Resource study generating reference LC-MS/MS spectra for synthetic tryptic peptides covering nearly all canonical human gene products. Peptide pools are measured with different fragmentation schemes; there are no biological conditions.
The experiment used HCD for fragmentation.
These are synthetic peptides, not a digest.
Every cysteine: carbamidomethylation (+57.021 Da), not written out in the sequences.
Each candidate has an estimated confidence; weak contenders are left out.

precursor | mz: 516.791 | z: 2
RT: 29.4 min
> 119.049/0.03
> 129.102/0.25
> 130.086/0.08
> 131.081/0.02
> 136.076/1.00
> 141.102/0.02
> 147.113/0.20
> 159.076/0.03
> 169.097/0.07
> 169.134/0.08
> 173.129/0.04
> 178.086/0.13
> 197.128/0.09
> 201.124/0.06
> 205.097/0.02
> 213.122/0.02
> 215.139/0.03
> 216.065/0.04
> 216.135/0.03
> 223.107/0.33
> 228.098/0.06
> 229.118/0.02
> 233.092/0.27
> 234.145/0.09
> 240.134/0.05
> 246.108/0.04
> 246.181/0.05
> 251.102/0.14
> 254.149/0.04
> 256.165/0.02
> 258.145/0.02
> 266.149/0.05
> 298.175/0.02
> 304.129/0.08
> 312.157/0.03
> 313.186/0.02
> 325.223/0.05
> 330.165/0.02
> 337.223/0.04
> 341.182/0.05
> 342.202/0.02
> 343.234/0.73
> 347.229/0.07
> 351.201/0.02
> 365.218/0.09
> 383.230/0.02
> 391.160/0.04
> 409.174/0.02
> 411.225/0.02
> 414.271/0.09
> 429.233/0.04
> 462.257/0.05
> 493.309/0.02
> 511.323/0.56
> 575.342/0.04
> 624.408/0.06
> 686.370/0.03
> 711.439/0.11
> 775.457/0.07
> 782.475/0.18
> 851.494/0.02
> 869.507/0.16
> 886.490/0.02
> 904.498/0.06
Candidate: YSASLPAPVK - almost certain
Molecular formula: C48H77N11O14
Calculated mass: 1031.5651 Da
Assignments: 129.102 = y1-H2O | 130.086 = y1-NH3 | 131.081 = SA-CO internal | 136.076 = Y immonium | 141.102 = PA-CO internal | 147.113 = y1 | 159.076 = SA internal | 169.097 = PA internal | 169.134 = PV-CO internal | 173.129 = SL-CO internal | 197.128 = PV internal | 201.124 = SL internal | 223.107 = a2 | 228.098 = SAS-H2O internal | 233.092 = b2-H2O | 246.108 = SAS internal | 246.181 = y2 | 251.102 = b2 | 256.165 = y5++ | 266.149 = PAP internal | 298.175 = SLP internal | 304.129 = b3-H2O | 325.223 = y3-H2O | 343.234 = y3 | 365.218 = PAPV internal | 383.230 = y8-NH3++ | 391.160 = b4-H2O | 409.174 = b4 | 414.271 = y4 | 511.323 = y5 | 624.408 = y6 | 711.439 = y7 | 782.475 = y8 | 851.494 = y9-H2O | 869.507 = y9